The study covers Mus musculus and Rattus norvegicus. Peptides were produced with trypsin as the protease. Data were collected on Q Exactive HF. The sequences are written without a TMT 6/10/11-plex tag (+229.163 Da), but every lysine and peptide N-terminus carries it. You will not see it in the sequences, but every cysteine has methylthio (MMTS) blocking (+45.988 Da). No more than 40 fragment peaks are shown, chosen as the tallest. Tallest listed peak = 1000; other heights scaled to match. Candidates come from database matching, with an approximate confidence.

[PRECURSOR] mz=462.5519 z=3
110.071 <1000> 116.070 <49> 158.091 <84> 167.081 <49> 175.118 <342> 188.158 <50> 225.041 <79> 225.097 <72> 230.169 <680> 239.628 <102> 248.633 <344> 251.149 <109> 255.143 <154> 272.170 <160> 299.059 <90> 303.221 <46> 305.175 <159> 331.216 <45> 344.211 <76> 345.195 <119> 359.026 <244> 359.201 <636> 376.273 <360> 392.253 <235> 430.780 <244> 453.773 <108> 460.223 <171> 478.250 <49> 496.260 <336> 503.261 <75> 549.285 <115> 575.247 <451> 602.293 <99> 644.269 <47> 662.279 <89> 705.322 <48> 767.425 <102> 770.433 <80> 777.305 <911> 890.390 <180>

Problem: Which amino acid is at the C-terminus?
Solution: R (arginine).

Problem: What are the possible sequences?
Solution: DDDSDLHSPR
ID confidence: 0.99

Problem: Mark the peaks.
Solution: {"H immonium": 110.071, "b5": 777.305, "tag ion": 230.169, "y3": 359.201, "b3": 575.247, "y4++": 248.633, "y1": 175.118, "y4": 496.260, "b6": 890.390, "b2": 460.223, "y2": 272.170, "y5++": 305.175, "y2-NH3": 255.143, "b1": 345.195, "internal LH": 251.149, "y4-H2O++": 239.628, "b4": 662.279, "y1-NH3": 158.091, "internal HS": 225.097, "y4-H2O": 478.250, "b4-H2O": 644.269}